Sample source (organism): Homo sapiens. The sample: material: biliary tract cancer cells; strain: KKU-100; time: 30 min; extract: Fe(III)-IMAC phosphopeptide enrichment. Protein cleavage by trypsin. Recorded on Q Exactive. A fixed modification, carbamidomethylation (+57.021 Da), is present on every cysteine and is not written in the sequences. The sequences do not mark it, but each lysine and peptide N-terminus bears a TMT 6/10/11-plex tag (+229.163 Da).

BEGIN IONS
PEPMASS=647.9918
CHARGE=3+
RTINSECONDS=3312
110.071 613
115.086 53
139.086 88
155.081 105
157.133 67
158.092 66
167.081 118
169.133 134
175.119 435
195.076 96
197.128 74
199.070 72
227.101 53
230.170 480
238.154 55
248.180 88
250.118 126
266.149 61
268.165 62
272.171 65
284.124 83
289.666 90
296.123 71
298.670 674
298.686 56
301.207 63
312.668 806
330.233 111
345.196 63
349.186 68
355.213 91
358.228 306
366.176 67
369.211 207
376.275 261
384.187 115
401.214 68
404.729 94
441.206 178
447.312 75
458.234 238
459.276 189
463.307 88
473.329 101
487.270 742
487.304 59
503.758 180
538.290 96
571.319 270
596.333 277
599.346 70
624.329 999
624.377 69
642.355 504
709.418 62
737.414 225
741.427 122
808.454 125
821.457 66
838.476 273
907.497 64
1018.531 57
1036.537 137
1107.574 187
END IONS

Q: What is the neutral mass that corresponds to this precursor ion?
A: From (m/z − 1.00728) × 3 we get 1940.954 Da.

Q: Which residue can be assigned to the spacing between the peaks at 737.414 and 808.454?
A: Subtraction gives 71.040, which matches the residue mass of alanine (A) (71.037).

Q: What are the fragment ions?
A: b3 (624.33), b3²⁺ (312.67), b2 (487.27), immonium H (110.07), y6 (642.36), tag ion (230.17), y1 (175.12), b1 (358.23), a3 (596.33), y8 (838.48), y5 (571.32), y4 (458.23), b4 (737.41), b4²⁺ (369.21), a2 (459.28), y11-H3PO4 (1107.57), b7-H3PO4²⁺ (503.76), y4-NH3 (441.21), y10-H3PO4 (1036.54), int. PV-CO (169.13), b5 (808.45), y7 (741.43), y3-NH3 (384.19), a1 (330.23), int. GP (155.08), b5²⁺ (404.73), int. GPE (284.12), int. PV (197.13), y3 (401.21), y8-NH3 (821.46), y1-NH3 (158.09), y9-H3PO4 (907.50), int. PVA (268.17), a4 (709.42), int. PE (227.10)

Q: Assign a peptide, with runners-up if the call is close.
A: {"QEHLAES(+79.97)PVALGPER": "confident, 99%"}